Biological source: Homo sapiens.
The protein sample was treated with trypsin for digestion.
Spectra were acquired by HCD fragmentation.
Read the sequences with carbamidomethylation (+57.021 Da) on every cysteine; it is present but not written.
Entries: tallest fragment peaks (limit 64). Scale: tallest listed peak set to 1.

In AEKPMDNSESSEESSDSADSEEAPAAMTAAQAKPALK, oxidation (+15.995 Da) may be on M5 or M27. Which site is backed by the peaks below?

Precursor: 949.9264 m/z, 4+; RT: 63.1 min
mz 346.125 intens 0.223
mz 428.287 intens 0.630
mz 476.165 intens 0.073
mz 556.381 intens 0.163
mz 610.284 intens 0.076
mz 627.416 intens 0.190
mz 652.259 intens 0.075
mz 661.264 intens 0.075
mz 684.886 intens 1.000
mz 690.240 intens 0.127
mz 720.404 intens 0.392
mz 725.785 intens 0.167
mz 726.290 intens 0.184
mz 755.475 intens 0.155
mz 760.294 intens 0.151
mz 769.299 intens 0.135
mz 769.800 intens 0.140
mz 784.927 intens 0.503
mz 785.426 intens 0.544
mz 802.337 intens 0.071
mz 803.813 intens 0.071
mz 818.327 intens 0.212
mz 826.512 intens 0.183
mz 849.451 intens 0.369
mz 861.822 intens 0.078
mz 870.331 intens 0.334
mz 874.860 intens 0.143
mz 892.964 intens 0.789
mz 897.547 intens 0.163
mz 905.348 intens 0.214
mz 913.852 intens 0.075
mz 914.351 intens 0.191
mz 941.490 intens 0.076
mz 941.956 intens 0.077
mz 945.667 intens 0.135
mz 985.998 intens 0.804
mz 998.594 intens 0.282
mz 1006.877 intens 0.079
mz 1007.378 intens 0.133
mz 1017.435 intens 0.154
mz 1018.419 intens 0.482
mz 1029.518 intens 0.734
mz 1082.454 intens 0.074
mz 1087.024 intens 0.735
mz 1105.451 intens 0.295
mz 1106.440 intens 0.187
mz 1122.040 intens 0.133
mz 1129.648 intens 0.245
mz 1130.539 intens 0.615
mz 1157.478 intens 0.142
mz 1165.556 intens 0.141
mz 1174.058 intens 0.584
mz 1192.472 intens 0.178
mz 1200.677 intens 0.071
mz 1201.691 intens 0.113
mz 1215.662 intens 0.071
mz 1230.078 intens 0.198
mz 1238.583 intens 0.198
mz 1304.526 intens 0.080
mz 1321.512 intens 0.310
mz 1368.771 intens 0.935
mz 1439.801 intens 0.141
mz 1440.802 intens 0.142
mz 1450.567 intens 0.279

The site that agrees with y14 2+ at 684.886, y20 2+ at 985.998 and y14 at 1368.771 is M5 and not M27. The modified residue is M5: AEKPM(+15.99)DNSESSEESSDSADSEEAPAAMTAAQAKPALK.

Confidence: near certain
Identified fragments: internal SEE at 346.13, y4 at 428.29, y5 at 556.38, y6 at 627.42, b12-H2O 2+ at 652.26, b12 2+ at 661.26, y14 2+ at 684.89, internal PM(+15.99)DNSE at 690.24, y15 2+ at 720.40, b13 2+ at 725.79, b13 2+ iso1 at 726.29, y7 at 755.48, b14-H2O 2+ at 760.29, b14 2+ at 769.30, b14 2+ iso1 at 769.80, y16 2+ at 784.93, y16 2+ iso1 at 785.43, b7 at 802.34, b15-H2O 2+ at 803.81, y8 at 826.51, y17 2+ at 849.45, b16-NH3 2+ at 861.82, b16 2+ at 870.33, y18 2+ at 892.96, y9 at 897.55, b17 2+ at 913.85, y19-NH3 2+ at 941.96, precursor-NH3 4+ at 945.67, y20 2+ at 986.00, y10 at 998.59, b19 2+ at 1006.88, b19 2+ iso1 at 1007.38, b9 at 1018.42, y21 2+ at 1029.52, y22 2+ at 1087.02, b10 at 1105.45, y23-NH3 2+ at 1122.04, y11 at 1129.65, y23 2+ at 1130.54, y24-NH3 2+ at 1165.56, y24 2+ at 1174.06, b11 at 1192.47, y12 at 1200.68, y25-NH3 2+ at 1230.08, y25 2+ at 1238.58, b12 at 1321.51, y14 at 1368.77, y15 at 1439.80, y15 iso1 at 1440.80, b13 at 1450.57